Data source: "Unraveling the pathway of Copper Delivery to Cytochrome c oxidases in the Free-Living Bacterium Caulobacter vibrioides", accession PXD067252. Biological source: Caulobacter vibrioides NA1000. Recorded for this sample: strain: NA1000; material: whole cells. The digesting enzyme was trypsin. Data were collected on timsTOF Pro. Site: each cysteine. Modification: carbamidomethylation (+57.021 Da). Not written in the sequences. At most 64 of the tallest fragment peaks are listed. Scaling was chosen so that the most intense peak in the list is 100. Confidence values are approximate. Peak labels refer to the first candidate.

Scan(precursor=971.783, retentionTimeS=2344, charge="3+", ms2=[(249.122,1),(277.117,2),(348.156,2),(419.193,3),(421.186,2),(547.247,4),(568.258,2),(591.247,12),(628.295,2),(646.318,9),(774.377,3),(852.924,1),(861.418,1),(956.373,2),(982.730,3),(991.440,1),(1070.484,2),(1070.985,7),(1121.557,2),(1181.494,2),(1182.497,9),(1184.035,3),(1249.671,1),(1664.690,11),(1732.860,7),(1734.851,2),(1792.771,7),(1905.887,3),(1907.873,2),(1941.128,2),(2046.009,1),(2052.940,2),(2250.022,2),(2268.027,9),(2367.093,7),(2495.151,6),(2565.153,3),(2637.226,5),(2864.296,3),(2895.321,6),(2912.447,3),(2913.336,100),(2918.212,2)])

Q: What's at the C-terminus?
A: R (arginine).

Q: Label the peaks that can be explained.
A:
y3 +MDR	421.186
y4 +F	568.258
y8	956.373
y10 +PQ	1181.494
y10++	591.247
y15	1664.690
y16 +K	1792.771
y17 +L	1905.887
y18 +F	2052.940
y19++ +S	1070.484
y20 +Q	2268.027
y21 +V	2367.093
y21++	1184.035
y22 +Q	2495.151
y24 +AA	2637.226
b2 +FE	277.117
b3 +A	348.156
b4 +A	419.193
b5 +Q	547.247
b6 +V	646.318
b7 +Q	774.377
b8 +S	861.418
b10 +FL	1121.557
b11 +K	1249.671
b16	1732.860
y20-H2O	2250.022
b9-NH3	991.440
a2	249.122
p	2913.336

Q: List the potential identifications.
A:
#1 FEAAQVQSFLKPGEAEPQSDADFMDR (confidence 99%)

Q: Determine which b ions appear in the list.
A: b2, b3, b4, b5, b6, b7, b8, b10, b11 and b16.